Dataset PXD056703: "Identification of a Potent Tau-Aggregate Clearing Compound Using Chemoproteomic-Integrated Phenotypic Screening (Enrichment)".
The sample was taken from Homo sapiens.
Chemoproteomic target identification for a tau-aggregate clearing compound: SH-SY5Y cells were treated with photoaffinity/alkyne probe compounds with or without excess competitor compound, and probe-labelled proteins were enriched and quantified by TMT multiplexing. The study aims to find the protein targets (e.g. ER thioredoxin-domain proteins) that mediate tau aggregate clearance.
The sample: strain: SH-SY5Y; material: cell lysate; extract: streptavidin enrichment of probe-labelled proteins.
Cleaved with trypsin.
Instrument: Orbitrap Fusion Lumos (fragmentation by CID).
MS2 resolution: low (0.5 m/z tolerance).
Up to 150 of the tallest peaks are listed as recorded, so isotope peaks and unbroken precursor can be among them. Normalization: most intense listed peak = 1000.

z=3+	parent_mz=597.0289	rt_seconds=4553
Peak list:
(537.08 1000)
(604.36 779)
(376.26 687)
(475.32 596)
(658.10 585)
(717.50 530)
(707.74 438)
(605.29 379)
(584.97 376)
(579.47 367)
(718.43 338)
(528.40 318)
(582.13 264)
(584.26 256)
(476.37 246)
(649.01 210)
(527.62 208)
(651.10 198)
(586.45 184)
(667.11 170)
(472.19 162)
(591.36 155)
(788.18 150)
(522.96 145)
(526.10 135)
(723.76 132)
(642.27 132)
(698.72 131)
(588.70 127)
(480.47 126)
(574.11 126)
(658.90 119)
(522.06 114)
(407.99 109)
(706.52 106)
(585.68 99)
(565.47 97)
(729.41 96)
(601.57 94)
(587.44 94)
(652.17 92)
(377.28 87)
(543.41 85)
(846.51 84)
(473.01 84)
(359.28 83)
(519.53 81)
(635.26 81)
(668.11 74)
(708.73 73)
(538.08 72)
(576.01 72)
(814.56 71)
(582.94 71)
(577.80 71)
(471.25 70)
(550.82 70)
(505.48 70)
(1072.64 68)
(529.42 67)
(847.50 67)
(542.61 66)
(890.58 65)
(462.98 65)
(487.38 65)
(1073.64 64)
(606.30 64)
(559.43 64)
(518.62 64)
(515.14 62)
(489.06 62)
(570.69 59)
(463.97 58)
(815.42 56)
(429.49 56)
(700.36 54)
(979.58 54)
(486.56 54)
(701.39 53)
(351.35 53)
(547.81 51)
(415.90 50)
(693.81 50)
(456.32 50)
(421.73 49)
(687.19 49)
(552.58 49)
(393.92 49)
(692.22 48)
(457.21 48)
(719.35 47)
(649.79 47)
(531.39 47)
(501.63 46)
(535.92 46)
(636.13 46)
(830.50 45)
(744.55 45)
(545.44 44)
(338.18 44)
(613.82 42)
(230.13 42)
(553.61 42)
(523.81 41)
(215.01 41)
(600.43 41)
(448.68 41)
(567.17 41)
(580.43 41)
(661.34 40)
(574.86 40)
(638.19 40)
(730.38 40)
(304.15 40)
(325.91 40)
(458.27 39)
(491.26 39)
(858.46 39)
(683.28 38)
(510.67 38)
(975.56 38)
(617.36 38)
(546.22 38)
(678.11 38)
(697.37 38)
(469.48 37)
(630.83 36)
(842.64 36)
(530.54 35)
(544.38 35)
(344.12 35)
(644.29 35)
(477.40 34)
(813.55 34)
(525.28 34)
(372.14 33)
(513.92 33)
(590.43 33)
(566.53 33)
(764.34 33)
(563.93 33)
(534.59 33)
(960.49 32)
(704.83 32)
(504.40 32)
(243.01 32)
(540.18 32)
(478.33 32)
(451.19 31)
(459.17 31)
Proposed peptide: ITELK[+229.1629]EEIEVK[+229.1629]
Certainty: very strong, 99%
Other candidates: none found
Calculated mass: 1788.0650 Da | Intensity explained: 44% | Protein match: Prefoldin subunit 4 (PFDN4, Q9NQP4) | Protein positions: 33-43 | Order not shown by the fragments: I1-T2
Peak annotations:
537.08 → b7++
604.36 → y3+
376.26 → y1+
475.32 → y2+
658.10 → b9++
717.50 → y4+
707.74 → b10++
605.29 → y3+ M+1
476.37 → y2+ M+1
649.01 → b9-H2O++
586.45 → y3-H2O+
667.11 → y7++
472.19 → b6++
591.36 → prec-H2O+++
788.18 → y9++
723.76 → y8++
407.99 → b5++
587.44 → y3-H2O+ M+1
377.28 → y1+ M+1
846.51 → y5+
359.28 → y1-NH3+ or y4++
814.56 → b5+
1072.64 → b7+
975.56 → y6+
344.12 → b3+